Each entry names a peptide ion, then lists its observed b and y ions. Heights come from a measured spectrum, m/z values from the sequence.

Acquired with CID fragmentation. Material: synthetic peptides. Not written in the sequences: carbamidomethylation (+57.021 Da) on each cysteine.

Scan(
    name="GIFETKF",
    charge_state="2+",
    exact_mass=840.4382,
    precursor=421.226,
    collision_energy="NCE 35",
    data=[(166.086,51,"y(1)"),(171.113,25,"b(2)"),(294.181,3,"y(2)"),(318.181,10,"b(3)"),(336.174,65,"y(5) 2+"),(338.687,14,"b(6) 2+"),(395.229,10,"y(3)"),(447.224,8,"b(4)"),(524.271,20,"y(4)"),(548.271,17,"b(5)"),(671.340,100,"y(5)"),(676.366,97,"b(6)")]
)

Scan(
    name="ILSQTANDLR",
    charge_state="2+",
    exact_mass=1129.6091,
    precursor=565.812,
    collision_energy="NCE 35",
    data=[(175.119,3,"y(1)"),(227.175,24,"b(2)"),(288.203,39,"y(2)"),(314.207,9,"b(3)"),(403.230,5,"y(3)"),(409.212,2,"y(7) 2+"),(442.266,5,"b(4)"),(452.728,27,"y(8) 2+"),(509.270,10,"y(9) 2+"),(517.273,16,"y(4)"),(543.314,9,"b(5)"),(588.310,28,"y(5)"),(614.351,5,"b(6)"),(689.358,38,"y(6)"),(728.394,2,"b(7)"),(817.416,13,"y(7)"),(843.421,21,"b(8)"),(904.448,100,"y(8)"),(956.505,3,"b(9)"),(1017.532,3,"y(9)")]
)

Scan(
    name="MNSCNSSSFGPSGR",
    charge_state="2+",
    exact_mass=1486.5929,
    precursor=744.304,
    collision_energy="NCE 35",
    data=[(232.140,4,"y(2)"),(246.091,7,"b(2)"),(319.172,2,"y(3)"),(333.123,4,"b(3)"),(416.225,42,"y(4)"),(473.247,100,"y(5)"),(493.153,3,"b(4)"),(498.231,2,"y(10) 2+"),(578.246,3,"y(11) 2+"),(607.196,8,"b(5)"),(620.315,40,"y(6)"),(621.762,38,"y(12) 2+"),(678.784,20,"y(13) 2+"),(694.228,6,"b(6)"),(707.347,45,"y(7)"),(781.260,5,"b(7)"),(794.379,34,"y(8)"),(868.292,5,"b(8)"),(881.411,31,"y(9)"),(995.454,24,"y(10)"),(1015.361,14,"b(9)"),(1072.382,8,"b(10)"),(1155.485,17,"y(11)"),(1242.517,28,"y(12)"),(1256.467,4,"b(12)"),(1313.489,2,"b(13)"),(1356.560,2,"y(13)")]
)

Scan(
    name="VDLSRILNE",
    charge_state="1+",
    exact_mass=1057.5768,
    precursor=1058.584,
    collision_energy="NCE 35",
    data=[(571.320,6,"b(5)"),(797.488,3,"b(7)"),(844.489,100,"y(7)"),(911.531,14,"b(8)")]
)

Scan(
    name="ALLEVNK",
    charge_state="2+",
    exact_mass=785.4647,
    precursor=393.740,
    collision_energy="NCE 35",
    data=[(147.113,1,"y(1)"),(185.128,32,"b(2)"),(261.156,3,"y(2)"),(298.213,7,"b(3)"),(301.679,9,"y(5) 2+"),(358.221,5,"y(6) 2+"),(360.224,6,"y(3)"),(427.255,5,"b(4)"),(489.267,19,"y(4)"),(526.324,3,"b(5)"),(602.351,100,"y(5)"),(640.366,2,"b(6)"),(715.435,1,"y(6)")]
)

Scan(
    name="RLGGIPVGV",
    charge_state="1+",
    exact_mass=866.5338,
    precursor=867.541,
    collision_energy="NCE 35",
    data=[(270.192,10,"b(2)"),(274.176,1,"y(3)"),(327.214,9,"b(3)"),(371.229,100,"y(4)"),(384.235,42,"b(4)"),(484.313,4,"y(5)"),(497.319,69,"b(5)"),(594.372,12,"b(6)"),(598.356,3,"y(7)"),(693.441,37,"b(7)"),(711.440,24,"y(8)"),(750.462,74,"b(8)")]
)

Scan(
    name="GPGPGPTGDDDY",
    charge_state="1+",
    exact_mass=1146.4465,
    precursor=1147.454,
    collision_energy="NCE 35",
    data=[(564.278,5,"b(7)"),(621.299,2,"b(8)"),(736.326,12,"b(9)"),(782.284,25,"y(7)"),(839.305,13,"y(8)"),(851.353,19,"b(10)"),(936.358,65,"y(9)"),(966.380,36,"b(11)"),(993.380,100,"y(10)"),(1090.432,8,"y(11)")]
)

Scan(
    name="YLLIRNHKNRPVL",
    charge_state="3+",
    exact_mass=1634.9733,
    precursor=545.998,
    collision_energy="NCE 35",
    data=[(277.155,6,"b(2)"),(363.735,4,"y(6) 2+"),(390.239,3,"b(3)"),(432.264,5,"y(7) 2+"),(455.767,3,"b(7) 2+"),(484.324,1,"y(4)"),(489.286,9,"y(8) 2+"),(503.323,2,"b(4)"),(519.814,16,"b(8) 2+"),(567.336,6,"y(9) 2+"),(598.367,12,"y(5)"),(623.878,18,"y(10) 2+"),(654.886,2,"b(10) 2+"),(680.420,100,"y(11) 2+"),(726.462,4,"y(6)"),(736.962,18,"y(12) 2+"),(752.947,9,"b(12) 2+"),(773.467,2,"b(6)"),(863.521,2,"y(7)"),(910.526,3,"b(7)")]
)

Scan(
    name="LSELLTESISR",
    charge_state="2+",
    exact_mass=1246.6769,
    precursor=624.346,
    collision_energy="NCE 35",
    data=[(201.123,3,"b(2)"),(262.151,14,"y(2)"),(330.166,12,"b(3)"),(375.235,11,"y(3)"),(443.250,26,"b(4)"),(462.267,32,"y(4)"),(524.288,9,"y(9) 2+"),(556.334,35,"b(5)"),(567.804,3,"y(10) 2+"),(591.310,35,"y(5)"),(657.382,9,"b(6)"),(692.357,100,"y(6)"),(786.424,12,"b(7)"),(805.441,51,"y(7)"),(873.456,5,"b(8)"),(918.525,17,"y(8)"),(986.540,4,"b(9)"),(1047.568,10,"y(9)"),(1073.573,4,"b(10)"),(1134.600,3,"y(10)")]
)

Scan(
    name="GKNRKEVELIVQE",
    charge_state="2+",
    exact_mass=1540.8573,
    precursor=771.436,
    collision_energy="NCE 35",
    data=[(276.119,11,"y(2)"),(375.187,9,"y(3)"),(456.268,7,"b(4)"),(471.262,7,"b(8) 2+"),(488.271,4,"y(4)"),(527.804,7,"b(9) 2+"),(584.363,46,"b(5)"),(601.356,7,"y(5)"),(621.856,4,"y(10) 2+"),(633.880,83,"b(11) 2+"),(697.909,100,"b(12) 2+"),(713.405,37,"b(6)"),(730.398,9,"y(6)"),(812.474,20,"b(7)"),(941.516,22,"b(8)"),(1054.600,17,"b(9)"),(1167.684,61,"b(10)"),(1266.753,46,"b(11)")]
)

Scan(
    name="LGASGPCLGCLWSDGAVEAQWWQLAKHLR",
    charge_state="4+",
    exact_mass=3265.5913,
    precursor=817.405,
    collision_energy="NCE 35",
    data=[(329.182,1,"b(4)"),(386.203,1,"b(5)"),(425.262,2,"y(3)"),(522.616,1,"y(12) 3+"),(526.312,1,"y(8) 2+"),(553.357,1,"y(4)"),(555.639,2,"y(13) 3+"),(579.318,1,"y(14) 3+"),(598.325,2,"y(15) 3+"),(619.351,4,"y(9) 2+"),(624.394,2,"y(5)"),(643.287,4,"b(7)"),(665.678,9,"y(17) 3+"),(683.381,5,"y(10) 2+"),(718.899,8,"y(11) 2+"),(727.704,17,"y(18) 3+"),(737.478,1,"y(6)"),(756.371,16,"b(8)"),(765.399,9,"y(19) 3+"),(783.420,38,"y(12) 2+"),(832.955,35,"y(13) 2+"),(837.750,4,"y(21) 3+"),(865.537,3,"y(7)"),(868.473,13,"y(14) 2+"),(875.445,10,"y(22) 3+"),(896.984,46,"y(15) 2+"),(928.788,3,"y(23) 3+"),(954.497,51,"y(16) 2+"),(961.139,12,"y(24) 3+"),(973.423,12,"b(10)"),(980.146,9,"y(25) 3+"),(993.806,2,"b(27) 3+"),(998.013,100,"y(17) 2+"),(1009.157,10,"y(26) 3+"),(1031.500,5,"b(28) 3+"),(1032.836,4,"y(27) 3+"),(1051.616,4,"y(8)"),(1086.507,22,"b(11)"),(1091.053,37,"y(18) 2+"),(1147.595,9,"y(19) 2+"),(1256.121,3,"y(21) 2+"),(1272.586,4,"b(12)")]
)

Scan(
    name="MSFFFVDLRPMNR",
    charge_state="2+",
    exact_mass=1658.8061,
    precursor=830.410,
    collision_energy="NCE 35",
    data=[(366.148,4,"b(3)"),(393.724,43,"y(6) 2+"),(420.202,1,"y(3)"),(451.237,1,"y(7) 2+"),(500.771,7,"y(8) 2+"),(513.217,4,"b(4)"),(517.255,33,"y(4)"),(574.306,2,"y(9) 2+"),(647.840,3,"y(10) 2+"),(660.285,6,"b(5)"),(673.356,2,"y(5)"),(721.374,5,"y(11) 2+"),(743.354,2,"b(12) 2+"),(759.353,5,"b(6)"),(764.890,2,"y(12) 2+"),(786.440,100,"y(6)"),(874.380,20,"b(7)"),(901.467,3,"y(7)"),(987.464,1,"b(8)"),(1000.536,2,"y(8)"),(1143.566,22,"b(9)"),(1147.604,2,"y(9)"),(1371.659,1,"b(11)"),(1485.702,9,"b(12)")]
)

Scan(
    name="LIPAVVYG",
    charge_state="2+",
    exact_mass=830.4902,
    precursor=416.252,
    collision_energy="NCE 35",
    data=[(227.175,18,"b(2)"),(239.103,42,"y(2)"),(324.228,3,"b(3)"),(338.171,73,"y(3)"),(395.265,13,"b(4)"),(437.239,3,"y(4)"),(494.334,100,"b(5)"),(508.277,2,"y(5)"),(593.402,70,"b(6)"),(605.329,32,"y(6)"),(718.413,2,"y(7)"),(756.465,5,"b(7)")]
)

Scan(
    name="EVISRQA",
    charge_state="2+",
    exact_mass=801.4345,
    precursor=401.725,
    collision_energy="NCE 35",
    data=[(218.114,8,"y(2)"),(229.118,15,"b(2)"),(287.669,50,"y(5) 2+"),(342.202,8,"b(3)"),(357.201,15,"b(6) 2+"),(374.215,27,"y(3)"),(461.247,100,"y(4)"),(574.331,42,"y(5)")]
)